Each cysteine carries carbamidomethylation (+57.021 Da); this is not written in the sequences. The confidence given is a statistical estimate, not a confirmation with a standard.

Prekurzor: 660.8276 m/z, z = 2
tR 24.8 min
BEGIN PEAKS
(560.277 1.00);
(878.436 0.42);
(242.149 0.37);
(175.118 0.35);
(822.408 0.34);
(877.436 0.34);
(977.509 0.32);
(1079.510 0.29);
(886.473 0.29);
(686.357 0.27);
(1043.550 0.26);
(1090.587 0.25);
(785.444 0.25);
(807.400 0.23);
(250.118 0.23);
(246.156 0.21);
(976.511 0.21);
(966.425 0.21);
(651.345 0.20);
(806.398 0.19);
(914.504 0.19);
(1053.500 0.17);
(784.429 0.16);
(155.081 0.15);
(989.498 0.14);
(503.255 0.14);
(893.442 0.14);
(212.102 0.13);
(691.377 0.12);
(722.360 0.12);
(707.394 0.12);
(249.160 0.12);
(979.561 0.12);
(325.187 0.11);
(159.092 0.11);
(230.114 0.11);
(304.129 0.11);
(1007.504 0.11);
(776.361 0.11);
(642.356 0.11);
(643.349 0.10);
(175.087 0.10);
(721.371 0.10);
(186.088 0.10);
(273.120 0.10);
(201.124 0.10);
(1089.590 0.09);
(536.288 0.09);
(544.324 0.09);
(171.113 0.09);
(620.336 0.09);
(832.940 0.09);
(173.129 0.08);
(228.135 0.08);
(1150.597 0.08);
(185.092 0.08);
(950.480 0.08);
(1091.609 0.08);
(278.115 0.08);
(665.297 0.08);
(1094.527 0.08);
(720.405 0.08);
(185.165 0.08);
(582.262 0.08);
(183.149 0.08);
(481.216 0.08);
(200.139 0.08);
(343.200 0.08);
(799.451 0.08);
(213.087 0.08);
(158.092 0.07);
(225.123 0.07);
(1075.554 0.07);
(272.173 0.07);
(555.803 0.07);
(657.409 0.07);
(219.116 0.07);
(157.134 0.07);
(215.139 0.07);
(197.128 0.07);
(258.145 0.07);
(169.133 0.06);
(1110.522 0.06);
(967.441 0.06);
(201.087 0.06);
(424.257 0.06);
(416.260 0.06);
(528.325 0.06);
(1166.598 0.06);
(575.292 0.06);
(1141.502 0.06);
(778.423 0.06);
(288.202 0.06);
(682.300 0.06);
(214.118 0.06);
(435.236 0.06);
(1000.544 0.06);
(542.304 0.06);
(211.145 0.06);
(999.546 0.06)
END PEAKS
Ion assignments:
y1: 175.118
y2: 288.202
y3: 416.260
y4: 544.324
y5: 657.409
y7: 914.504
y8: 1043.550
b2: 278.115
y1-NH3: 158.092
a2: 250.118
First choice: NYEEQLQQLR
Assignment confidence: fairly high
Mods: none
Formula: C56H89N17O20
Calculated monoisotopic mass: 1319.6470 Da
Share of listed intensity explained: 11%
Cleavages seen: 7 of 9
Measured neutral mass: 1319.641 Da
Residues whose order the peaks leave open: N1-Y2, E4-Q5

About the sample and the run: The sample comes from Nicotiana benthamiana. Experimental condition: material: leaf; treatment: biotin labelling; extract: streptavidin enrichment of biotinylated proteins. Proteins were subjected to digestion with trypsin. Spectra were recorded on Q Exactive using HCD fragmentation.